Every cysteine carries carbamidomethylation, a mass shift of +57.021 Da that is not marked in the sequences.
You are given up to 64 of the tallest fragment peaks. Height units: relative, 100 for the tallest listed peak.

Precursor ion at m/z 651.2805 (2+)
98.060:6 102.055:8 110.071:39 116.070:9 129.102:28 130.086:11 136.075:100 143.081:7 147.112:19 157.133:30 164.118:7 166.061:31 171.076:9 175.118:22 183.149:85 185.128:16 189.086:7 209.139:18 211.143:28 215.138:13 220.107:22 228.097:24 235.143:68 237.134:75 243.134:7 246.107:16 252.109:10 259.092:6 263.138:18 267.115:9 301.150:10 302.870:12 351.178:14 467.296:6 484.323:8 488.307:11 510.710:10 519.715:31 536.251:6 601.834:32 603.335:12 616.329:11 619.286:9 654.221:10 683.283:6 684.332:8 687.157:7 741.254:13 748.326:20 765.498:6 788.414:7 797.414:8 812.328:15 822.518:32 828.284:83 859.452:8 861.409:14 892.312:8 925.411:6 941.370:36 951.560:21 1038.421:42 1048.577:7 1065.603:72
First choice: STGMIEM[+15.9949]VM[+15.9949]DR (0.90)
Theoretical neutral mass: 1300.5461 Da
Mass error: +0.2 ppm
Cleavages seen: 7 of 10
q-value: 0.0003
Protein match: Myomesin 2 (Myom2, Q14BI5)
Residues: 1069-1079
Organism: Mus musculus
Neutral mass: 1300.546 Da
Peak labels: Imm-E = 102.06 | b2-18 = 171.08 | y1 = 175.12 | b2 = 189.09 | b3-18 = 228.10 | b3 = 246.11 | y4 = 536.25 | y5-64 = 619.29 | y5 = 683.28 | y6-64 = 748.33 | y6 = 812.33 | y7-64 = 861.41 | y7 = 925.41

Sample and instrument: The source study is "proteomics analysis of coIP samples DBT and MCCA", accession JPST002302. The sample was prepared from Mus musculus. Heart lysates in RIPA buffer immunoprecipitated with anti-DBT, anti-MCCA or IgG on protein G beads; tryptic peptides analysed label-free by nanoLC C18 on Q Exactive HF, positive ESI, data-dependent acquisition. The proteins were cleaved with trypsin. Fragmentation = HCD.